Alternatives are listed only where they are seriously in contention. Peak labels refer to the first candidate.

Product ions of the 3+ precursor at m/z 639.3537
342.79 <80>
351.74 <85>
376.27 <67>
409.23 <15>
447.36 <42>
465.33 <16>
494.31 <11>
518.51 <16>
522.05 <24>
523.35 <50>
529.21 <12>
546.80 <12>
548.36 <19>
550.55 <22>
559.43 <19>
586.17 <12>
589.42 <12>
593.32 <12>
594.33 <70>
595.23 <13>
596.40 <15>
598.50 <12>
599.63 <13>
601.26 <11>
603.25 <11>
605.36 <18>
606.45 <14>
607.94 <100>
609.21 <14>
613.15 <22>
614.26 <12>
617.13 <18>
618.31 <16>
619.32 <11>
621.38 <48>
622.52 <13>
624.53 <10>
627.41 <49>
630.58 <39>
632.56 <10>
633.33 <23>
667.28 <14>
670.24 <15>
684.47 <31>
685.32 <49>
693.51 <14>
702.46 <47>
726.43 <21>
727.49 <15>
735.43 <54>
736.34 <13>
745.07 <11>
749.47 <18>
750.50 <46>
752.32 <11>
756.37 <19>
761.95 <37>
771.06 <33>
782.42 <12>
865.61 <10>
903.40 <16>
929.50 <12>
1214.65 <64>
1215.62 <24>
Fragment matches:
m/z 376.27: y1
m/z 447.36: y2
m/z 548.36: y3
m/z 605.36: y4
m/z 702.46: y5
m/z 351.74: y5++
m/z 409.23: y6++
m/z 494.31: y8++
m/z 624.53: y10++
m/z 782.42: b7
m/z 929.50: b8
m/z 465.33: b8++
m/z 522.05: b9++
m/z 550.55: b10++
m/z 1214.65: b11
m/z 607.94: b11++
m/z 685.32: b13++
m/z 735.43: b14++
m/z 771.06: b15++
m/z 726.43: b14-H2O++
m/z 761.95: b15-H2O++
m/z 633.33: p-H2O+++
m/z 1215.62: b11 isotope
Sequences that fit:
1. RGDINLLM[+15.9949]LGDPGTAK[+229.1629] (0.99)
Calculated mass: 1915.0400 Da | Precursor error: -0.4 ppm | Share of listed intensity explained: 48% | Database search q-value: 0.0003 | Protein: DNA replication licensing factor MCM5 (MCM5, P33992) | Protein positions: 372-387 | Measured neutral mass: 1915.039 Da

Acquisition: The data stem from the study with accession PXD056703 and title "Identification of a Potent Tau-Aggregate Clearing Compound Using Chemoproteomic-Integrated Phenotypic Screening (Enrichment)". Biological source: Homo sapiens. The sample: strain: SH-SY5Y; material: cell lysate; extract: streptavidin enrichment of probe-labelled proteins. Digest: trypsin. The fragmentation method was CID, and the measurements were made on Orbitrap Fusion Lumos. The fragment scans are low resolution (about ±0.5 m/z).